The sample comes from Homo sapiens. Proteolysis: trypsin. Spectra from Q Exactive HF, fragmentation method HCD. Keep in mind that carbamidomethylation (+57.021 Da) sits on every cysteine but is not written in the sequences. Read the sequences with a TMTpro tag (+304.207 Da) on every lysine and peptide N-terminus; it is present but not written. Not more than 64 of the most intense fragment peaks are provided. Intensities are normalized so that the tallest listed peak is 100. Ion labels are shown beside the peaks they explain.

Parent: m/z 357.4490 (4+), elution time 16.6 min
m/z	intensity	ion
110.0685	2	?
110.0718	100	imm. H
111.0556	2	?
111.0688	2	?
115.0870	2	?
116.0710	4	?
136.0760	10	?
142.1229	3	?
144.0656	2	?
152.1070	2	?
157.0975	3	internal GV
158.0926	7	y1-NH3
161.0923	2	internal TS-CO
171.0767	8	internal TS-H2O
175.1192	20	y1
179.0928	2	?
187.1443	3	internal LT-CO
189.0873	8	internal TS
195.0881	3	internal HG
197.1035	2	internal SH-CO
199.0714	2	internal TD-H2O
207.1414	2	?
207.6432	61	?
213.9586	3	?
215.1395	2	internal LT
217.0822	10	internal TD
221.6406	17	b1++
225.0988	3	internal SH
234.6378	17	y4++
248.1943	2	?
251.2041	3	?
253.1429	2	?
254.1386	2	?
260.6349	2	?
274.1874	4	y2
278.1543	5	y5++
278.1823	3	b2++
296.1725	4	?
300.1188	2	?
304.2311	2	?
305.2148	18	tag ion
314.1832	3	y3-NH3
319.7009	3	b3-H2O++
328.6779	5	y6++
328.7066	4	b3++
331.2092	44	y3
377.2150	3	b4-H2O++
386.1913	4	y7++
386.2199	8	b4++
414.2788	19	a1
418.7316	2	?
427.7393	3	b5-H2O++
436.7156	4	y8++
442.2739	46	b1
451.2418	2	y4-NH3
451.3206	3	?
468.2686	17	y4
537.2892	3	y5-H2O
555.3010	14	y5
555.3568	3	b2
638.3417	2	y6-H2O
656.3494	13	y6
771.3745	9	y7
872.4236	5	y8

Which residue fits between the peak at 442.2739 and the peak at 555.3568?
It works out to 113.0829, which fits leucine or isoleucine (L/I) (residue mass 113.0841).

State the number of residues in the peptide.
It has 10 residues.

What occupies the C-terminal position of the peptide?
Arginine [R].

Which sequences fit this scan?
HLTDTSHGVR (secure)